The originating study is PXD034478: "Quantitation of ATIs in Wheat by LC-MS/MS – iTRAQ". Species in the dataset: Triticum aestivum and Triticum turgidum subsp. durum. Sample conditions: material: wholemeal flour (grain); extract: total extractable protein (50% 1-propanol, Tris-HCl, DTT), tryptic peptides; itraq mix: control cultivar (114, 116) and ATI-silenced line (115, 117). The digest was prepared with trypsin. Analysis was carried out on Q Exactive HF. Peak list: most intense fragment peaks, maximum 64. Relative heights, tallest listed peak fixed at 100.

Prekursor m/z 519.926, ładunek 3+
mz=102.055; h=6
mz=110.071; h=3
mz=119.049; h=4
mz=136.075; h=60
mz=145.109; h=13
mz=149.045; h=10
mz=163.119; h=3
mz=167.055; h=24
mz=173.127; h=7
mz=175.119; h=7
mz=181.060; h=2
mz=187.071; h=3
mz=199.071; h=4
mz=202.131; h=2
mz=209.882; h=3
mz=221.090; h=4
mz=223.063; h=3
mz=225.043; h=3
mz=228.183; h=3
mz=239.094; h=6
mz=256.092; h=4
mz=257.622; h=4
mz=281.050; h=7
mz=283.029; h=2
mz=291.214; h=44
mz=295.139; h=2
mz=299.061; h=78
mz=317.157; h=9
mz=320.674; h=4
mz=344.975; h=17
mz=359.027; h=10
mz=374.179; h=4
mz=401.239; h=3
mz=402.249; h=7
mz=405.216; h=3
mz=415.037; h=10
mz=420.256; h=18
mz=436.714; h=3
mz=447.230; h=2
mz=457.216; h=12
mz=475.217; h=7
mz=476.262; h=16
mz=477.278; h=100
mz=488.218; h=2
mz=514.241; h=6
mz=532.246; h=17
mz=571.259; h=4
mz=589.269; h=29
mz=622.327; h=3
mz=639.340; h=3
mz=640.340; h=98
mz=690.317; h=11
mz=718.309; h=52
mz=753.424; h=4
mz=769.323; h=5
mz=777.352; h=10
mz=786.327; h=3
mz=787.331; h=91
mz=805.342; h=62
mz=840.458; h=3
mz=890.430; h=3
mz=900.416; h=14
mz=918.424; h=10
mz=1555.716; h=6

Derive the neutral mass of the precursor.
Subtract 1.00728 from the m/z and multiply the result by 3: 1556.756 Da.

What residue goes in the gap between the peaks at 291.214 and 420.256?
The residue matching the gap of 129.042 is glutamate (E), residue mass 129.043.

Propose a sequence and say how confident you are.
(+144.10)-GN(+0.98)GTGGESIYGEK(+144.10) (almost certain)

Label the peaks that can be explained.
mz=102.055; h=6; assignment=imm. E
mz=110.071; h=3; assignment=unknown
mz=119.049; h=4; assignment=unknown
mz=136.075; h=60; assignment=imm. Y
mz=145.109; h=13; assignment=whole tag
mz=149.045; h=10; assignment=unknown
mz=163.119; h=3; assignment=unknown
mz=167.055; h=24; assignment=unknown
mz=173.127; h=7; assignment=unknown
mz=175.119; h=7; assignment=unknown
mz=181.060; h=2; assignment=unknown
mz=187.071; h=3; assignment=GE internal
mz=199.071; h=4; assignment=unknown
mz=202.131; h=2; assignment=b1
mz=209.882; h=3; assignment=unknown
mz=221.090; h=4; assignment=YG internal
mz=223.063; h=3; assignment=unknown
mz=225.043; h=3; assignment=unknown
mz=228.183; h=3; assignment=unknown
mz=239.094; h=6; assignment=unknown
mz=256.092; h=4; assignment=unknown
mz=257.622; h=4; assignment=unknown
mz=281.050; h=7; assignment=unknown
mz=283.029; h=2; assignment=unknown
mz=291.214; h=44; assignment=y1
mz=295.139; h=2; assignment=unknown
mz=299.061; h=78; assignment=unknown
mz=317.157; h=9; assignment=b2
mz=320.674; h=4; assignment=y4²⁺
mz=344.975; h=17; assignment=unknown
mz=359.027; h=10; assignment=unknown
mz=374.179; h=4; assignment=b3
mz=401.239; h=3; assignment=unknown
mz=402.249; h=7; assignment=y2-H2O
mz=405.216; h=3; assignment=unknown
mz=415.037; h=10; assignment=unknown
mz=420.256; h=18; assignment=y2
mz=436.714; h=3; assignment=unknown
mz=447.230; h=2; assignment=unknown
mz=457.216; h=12; assignment=b4-H2O
mz=475.217; h=7; assignment=unknown
mz=476.262; h=16; assignment=unknown
mz=477.278; h=100; assignment=y3
mz=488.218; h=2; assignment=unknown
mz=514.241; h=6; assignment=unknown
mz=532.246; h=17; assignment=b5
mz=571.259; h=4; assignment=b6-H2O
mz=589.269; h=29; assignment=b6
mz=622.327; h=3; assignment=y4-H2O
mz=639.340; h=3; assignment=unknown
mz=640.340; h=98; assignment=y4
mz=690.317; h=11; assignment=a7
mz=718.309; h=52; assignment=b7
mz=753.424; h=4; assignment=y5
mz=769.323; h=5; assignment=unknown
mz=777.352; h=10; assignment=a8
mz=786.327; h=3; assignment=unknown
mz=787.331; h=91; assignment=b8-H2O
mz=805.342; h=62; assignment=b8
mz=840.458; h=3; assignment=y6
mz=890.430; h=3; assignment=a9
mz=900.416; h=14; assignment=b9-H2O
mz=918.424; h=10; assignment=b9
mz=1555.716; h=6; assignment=unknown

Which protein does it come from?
Peptidyl-prolyl cis-trans isomerase (TRITD_6Av1G016500, A0A9R1AWA0, Triticum turgidum), residues 77 to 89; it is shared, with other genes numbering 5.